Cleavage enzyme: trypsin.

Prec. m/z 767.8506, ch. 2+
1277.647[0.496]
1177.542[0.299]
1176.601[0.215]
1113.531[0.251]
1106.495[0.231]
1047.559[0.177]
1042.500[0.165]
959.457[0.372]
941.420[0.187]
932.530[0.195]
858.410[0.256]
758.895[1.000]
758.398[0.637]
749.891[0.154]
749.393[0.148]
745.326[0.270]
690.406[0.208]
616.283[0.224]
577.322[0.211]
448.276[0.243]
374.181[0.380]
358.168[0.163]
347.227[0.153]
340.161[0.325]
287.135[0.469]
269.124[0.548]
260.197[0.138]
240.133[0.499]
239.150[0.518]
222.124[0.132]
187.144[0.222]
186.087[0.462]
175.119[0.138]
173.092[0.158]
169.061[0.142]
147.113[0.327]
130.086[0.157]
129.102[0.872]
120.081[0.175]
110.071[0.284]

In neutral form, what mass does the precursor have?
1533.687 Da, the result of (m/z minus 1.00728) times 2.

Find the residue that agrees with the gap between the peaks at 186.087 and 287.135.
The interval measures 101.048 and matches threonine (T), residue mass 101.048.

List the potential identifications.
ANTAAM(ox)TLENQHAF
Est. probability: 0.99

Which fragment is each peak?
110.071: imm. H | 120.081: imm. F | 169.061: b2-NH3 | 186.087: b2 | 269.124: b3-H2O | 287.135: b3 | 340.161: b4-H2O | 358.168: b4 | 374.181: y3 | 616.283: y5 | 745.326: y6 | 858.410: y7 | 959.457: y8 | 1042.500: y9-CH4SO | 1106.495: y9 | 1113.531: y10-CH4SO
Looks chimeric with: QKTEDELLETSLK, charge 2, m/z 767.41; its peaks: 147.113: y1 | 260.197: y2 | 347.227: y3 | 448.276: y4 | 577.322: y5 | 690.406: y6 | 932.530: y8 | 1047.559: y9 | 1176.601: y10 | 1277.647: y11